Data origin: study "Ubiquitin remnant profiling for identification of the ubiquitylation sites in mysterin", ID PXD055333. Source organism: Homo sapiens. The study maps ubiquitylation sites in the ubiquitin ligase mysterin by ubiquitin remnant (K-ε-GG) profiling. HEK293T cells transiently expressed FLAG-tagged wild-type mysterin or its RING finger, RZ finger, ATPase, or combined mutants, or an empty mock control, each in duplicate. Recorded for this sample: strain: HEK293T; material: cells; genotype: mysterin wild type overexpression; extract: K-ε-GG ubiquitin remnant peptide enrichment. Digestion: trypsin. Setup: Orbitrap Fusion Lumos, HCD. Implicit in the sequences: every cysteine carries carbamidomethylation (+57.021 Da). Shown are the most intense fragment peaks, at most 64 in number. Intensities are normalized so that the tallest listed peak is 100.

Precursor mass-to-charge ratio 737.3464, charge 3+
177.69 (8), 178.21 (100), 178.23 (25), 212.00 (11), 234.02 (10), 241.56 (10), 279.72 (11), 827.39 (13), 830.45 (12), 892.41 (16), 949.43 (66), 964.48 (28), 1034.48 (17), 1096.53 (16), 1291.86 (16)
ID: AAGIDEQENWHEGK[+114.0429]ENIR
Certainty: 90%
PTMs: a diglycine remnant of ubiquitin on K14 | Share of listed intensity explained: 35% | Backbone bonds with an ion: 5 of 17 | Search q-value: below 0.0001 | Protein's organism: Homo sapiens
Peak labels: y14++ at 949.43, y16++ at 1034.48, y8 at 1096.53, y12++ at 827.39, y6 at 830.45